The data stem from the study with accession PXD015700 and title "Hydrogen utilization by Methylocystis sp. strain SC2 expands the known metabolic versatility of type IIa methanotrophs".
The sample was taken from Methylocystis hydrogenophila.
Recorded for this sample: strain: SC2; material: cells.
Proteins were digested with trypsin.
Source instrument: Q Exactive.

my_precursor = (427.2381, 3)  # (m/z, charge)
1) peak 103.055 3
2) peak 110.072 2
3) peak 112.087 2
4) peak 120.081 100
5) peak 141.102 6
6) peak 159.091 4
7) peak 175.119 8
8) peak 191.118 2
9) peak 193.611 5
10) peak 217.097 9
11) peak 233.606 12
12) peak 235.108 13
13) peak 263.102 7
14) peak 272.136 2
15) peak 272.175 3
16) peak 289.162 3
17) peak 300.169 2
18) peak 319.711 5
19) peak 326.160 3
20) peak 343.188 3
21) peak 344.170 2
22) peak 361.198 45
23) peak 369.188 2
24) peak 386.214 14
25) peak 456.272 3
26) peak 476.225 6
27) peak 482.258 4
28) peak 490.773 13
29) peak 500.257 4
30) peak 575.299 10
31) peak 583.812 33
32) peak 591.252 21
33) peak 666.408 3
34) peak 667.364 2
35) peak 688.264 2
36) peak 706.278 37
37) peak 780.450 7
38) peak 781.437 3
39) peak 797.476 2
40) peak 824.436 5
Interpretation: LWRPLNNPNR [confident]
Modified residues: none | Intensity explained: 30% | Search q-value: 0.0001 | Measured neutral mass: 1278.692 Da
Matched peaks: immonium R-NH3 (112.09); immonium W (159.09); y1 (175.12); y3(2+) (193.61); y2-NH3 (272.14); a2 (272.18); y2 (289.16); b2 (300.17); y3-NH3 (369.19); y3 (386.21); b3 (456.27); y8-NH3(2+) (482.26); y8(2+) (490.77); y4 (500.26); y9-NH3(2+) (575.30); y9(2+) (583.81); b5 (666.41); b6 (780.45); y7 (824.44)